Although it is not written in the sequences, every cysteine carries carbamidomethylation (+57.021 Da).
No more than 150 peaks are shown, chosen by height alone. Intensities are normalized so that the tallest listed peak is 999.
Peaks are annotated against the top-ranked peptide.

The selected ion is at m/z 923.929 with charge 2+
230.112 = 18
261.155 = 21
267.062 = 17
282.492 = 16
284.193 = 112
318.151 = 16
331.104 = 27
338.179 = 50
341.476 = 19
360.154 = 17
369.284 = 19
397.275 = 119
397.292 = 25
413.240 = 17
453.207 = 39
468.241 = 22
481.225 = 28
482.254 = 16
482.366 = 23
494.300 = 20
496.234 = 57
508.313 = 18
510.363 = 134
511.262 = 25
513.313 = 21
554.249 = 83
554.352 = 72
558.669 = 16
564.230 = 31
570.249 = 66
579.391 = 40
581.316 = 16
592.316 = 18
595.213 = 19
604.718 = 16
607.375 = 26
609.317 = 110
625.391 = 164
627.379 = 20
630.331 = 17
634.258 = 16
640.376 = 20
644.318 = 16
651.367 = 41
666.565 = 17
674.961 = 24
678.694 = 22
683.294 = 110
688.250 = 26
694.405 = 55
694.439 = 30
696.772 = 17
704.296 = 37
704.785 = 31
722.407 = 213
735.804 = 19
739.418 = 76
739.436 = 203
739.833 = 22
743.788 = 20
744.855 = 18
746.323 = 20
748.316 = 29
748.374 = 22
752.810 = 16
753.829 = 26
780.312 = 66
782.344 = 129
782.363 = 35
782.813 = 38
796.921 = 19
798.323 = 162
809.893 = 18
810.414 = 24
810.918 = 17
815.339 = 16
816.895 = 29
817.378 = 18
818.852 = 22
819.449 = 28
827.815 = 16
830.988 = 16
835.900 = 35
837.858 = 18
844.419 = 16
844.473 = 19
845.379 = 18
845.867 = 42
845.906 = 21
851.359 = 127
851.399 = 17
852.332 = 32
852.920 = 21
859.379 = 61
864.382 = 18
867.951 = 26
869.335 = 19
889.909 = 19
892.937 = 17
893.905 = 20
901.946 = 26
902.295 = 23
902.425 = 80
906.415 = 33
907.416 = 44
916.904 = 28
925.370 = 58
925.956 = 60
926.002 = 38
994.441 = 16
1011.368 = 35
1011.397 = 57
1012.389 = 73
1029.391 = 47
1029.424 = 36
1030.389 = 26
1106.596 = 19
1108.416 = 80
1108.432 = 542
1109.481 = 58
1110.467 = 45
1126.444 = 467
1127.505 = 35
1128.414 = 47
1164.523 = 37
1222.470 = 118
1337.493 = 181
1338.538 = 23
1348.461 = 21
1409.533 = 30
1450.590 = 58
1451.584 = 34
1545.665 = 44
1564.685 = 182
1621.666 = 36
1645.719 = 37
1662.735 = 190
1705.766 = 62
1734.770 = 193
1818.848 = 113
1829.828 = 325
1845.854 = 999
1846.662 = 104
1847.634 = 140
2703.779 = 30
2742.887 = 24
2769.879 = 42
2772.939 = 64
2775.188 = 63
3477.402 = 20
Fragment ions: none made
Suggested sequence: no peptide assigned

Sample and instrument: Species of origin: Mus musculus. Sample details: material: sperm; genotype: wild type; extract: urea lysate, trypsin digest. The proteins were cleaved with trypsin. Acquisition instrument: timsTOF Pro.